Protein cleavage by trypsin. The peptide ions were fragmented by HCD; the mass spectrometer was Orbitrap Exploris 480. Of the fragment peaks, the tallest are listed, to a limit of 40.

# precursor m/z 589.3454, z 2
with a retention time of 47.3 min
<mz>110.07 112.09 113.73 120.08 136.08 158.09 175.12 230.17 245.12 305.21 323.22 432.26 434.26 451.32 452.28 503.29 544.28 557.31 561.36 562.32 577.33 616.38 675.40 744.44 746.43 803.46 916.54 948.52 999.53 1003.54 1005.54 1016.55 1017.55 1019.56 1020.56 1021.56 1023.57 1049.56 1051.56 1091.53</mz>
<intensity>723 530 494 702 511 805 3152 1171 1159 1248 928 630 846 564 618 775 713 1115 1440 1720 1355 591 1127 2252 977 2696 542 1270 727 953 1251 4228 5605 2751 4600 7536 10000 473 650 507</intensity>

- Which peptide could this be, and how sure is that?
  (+304.21)-EQIAGLSR
Confidence: 99%

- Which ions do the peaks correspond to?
  * 112.09 = immonium R-NH3
* 158.09 = y1-NH3
* 175.12 = y1
* 245.12 = y2-NH3
* 305.21 = tag ion
* 432.26 = y4
* 434.26 = b1
* 503.29 = y5
* 562.32 = b2
* 616.38 = y6
* 675.40 = b3
* 744.44 = y7
* 746.43 = b4
* 803.46 = b5
* 916.54 = b6

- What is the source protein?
  Dystroglycan 1 (DAG1, Q14118), residues 672 to 679.

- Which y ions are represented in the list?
  y1, y4, y5, y6 and y7.

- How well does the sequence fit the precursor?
  The m/z should be 589.3466 in theory, so the error is -2.1 ppm.